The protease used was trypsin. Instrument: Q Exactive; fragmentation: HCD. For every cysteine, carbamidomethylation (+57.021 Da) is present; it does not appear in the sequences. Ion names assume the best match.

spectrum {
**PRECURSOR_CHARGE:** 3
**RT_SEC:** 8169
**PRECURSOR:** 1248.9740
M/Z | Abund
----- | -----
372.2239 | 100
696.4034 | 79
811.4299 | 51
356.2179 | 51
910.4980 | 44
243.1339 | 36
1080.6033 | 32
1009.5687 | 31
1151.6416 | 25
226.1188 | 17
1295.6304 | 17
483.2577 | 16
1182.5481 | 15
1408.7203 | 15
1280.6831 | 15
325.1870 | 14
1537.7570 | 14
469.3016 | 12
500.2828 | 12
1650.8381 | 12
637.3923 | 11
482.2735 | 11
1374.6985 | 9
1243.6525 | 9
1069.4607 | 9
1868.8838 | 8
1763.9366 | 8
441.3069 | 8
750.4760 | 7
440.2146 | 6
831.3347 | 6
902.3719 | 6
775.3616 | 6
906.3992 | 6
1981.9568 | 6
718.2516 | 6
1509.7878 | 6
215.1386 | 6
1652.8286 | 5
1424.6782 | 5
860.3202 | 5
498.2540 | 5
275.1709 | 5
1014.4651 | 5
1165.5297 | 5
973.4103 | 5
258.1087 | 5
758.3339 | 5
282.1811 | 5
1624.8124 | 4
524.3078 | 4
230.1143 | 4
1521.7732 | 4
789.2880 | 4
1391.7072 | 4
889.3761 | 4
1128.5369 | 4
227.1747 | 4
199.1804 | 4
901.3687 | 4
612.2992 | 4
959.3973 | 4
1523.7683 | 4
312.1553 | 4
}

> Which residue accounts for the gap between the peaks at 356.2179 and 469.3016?
Between the peaks lies a gap of 113.0837, matching leucine or isoleucine (L/I), for which the residue mass is 113.0841.

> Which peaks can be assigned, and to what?
275.17 -> y2 +QK, 372.22 -> y3 +P, 500.28 -> y4 +Q, 696.40 -> y6 +PV, 811.43 -> y7 +D, 910.50 -> y8 +V, 1009.57 -> y9 +V, 1151.64 -> y11 +AA, 1280.68 -> y12 +E, 1509.79 -> y14 +TQ, 1624.81 -> y15 +D, 1868.88 -> y17 +DE, 1981.96 -> y18 +I, 243.13 -> b2 +IE, 356.22 -> b3 +L, 469.30 -> b4 +L, 637.39 -> b6 +PA, 750.48 -> b7 +L, 1243.65 -> b11, 1374.70 -> b12 +M, 1537.76 -> b13 +Y, 1650.84 -> b14 +L, 1763.94 -> b15 +I, 482.27 -> y4-H2O, 483.26 -> y4-NH3, 1391.71 -> y13-NH3, 215.14 -> a2, 441.31 -> a4, 199.18 -> internal LL-CO, 226.12 -> internal QP, 227.17 -> internal LL, 230.11 -> internal TQ, 258.11 -> internal QE, 282.18 -> internal LPA, 312.16 -> internal VDP, 325.19 -> internal PVQ, 440.21 -> internal DPVQ, 498.25 -> internal PALTD, 612.30 -> internal PALTDN

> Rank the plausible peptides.
IELLPALTDNYMYLIIDEDTQEAAVVDPVQPQK 99%